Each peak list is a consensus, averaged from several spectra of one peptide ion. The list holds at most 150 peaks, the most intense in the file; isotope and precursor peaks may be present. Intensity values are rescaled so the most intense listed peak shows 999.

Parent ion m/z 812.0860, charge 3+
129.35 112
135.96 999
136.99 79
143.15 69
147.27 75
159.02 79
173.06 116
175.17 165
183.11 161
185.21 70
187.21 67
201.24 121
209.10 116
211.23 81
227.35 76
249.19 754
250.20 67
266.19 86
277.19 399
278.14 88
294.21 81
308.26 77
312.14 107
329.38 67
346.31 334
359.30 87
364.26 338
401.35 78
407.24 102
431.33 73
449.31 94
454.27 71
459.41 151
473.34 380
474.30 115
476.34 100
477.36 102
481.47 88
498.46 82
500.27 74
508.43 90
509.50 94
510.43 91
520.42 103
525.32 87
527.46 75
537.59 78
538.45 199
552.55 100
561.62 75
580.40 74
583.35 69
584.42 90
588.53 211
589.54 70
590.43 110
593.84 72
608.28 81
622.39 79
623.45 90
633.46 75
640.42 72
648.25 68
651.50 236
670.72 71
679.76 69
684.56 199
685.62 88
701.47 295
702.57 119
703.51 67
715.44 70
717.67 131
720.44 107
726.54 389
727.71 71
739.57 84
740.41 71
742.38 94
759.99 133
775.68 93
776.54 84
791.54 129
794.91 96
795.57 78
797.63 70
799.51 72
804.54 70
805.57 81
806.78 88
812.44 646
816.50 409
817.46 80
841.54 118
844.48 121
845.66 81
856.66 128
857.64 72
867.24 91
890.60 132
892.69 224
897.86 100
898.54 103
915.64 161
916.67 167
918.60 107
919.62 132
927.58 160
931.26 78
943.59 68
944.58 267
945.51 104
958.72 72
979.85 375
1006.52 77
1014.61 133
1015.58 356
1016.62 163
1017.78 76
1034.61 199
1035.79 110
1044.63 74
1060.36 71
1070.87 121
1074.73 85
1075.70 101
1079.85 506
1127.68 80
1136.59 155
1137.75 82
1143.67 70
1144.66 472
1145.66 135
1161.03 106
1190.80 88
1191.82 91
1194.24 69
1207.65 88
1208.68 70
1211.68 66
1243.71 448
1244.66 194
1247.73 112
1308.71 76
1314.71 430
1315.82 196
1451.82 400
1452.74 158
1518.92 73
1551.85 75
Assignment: LYSLYLMVHAVEAQDLDNLAR
Estimated confidence: 99%
Close rivals: -
Molecular formula: C109H172N28O33S
Ion assignments: {"175.17": "y1", "359.30": "y3", "473.34": "y4", "588.53": "y5", "701.47": "y6", "816.50": "y7", "944.58": "y8", "1015.58": "y9", "508.43": "y9²⁺", "1144.66": "y10", "1243.71": "y11", "1314.71": "y12", "1451.82": "y13", "726.54": "y13²⁺", "841.54": "y15²⁺", "979.85": "y17²⁺", "1079.85": "y19²⁺", "720.44": "y19³⁺", "277.19": "b2", "364.26": "b3", "477.36": "b4", "640.42": "b5", "1191.82": "b10", "799.51": "y7-NH3", "346.31": "b3-H2O", "249.19": "a2", "449.31": "a4", "135.96": "Imm-Y", "474.30": "y4 iso1", "589.54": "y5 iso1", "702.57": "y6 iso1", "817.46": "y7 iso1", "945.51": "y8 iso1", "1016.62": "y9 iso1", "1145.66": "y10 iso1", "1244.66": "y11 iso1", "1315.82": "y12 iso1", "1452.74": "y13 iso1"}

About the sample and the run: Species of origin: Zea mays. Precursor fragmentation: HCD. The fragment scans are low resolution (about ±0.5 m/z).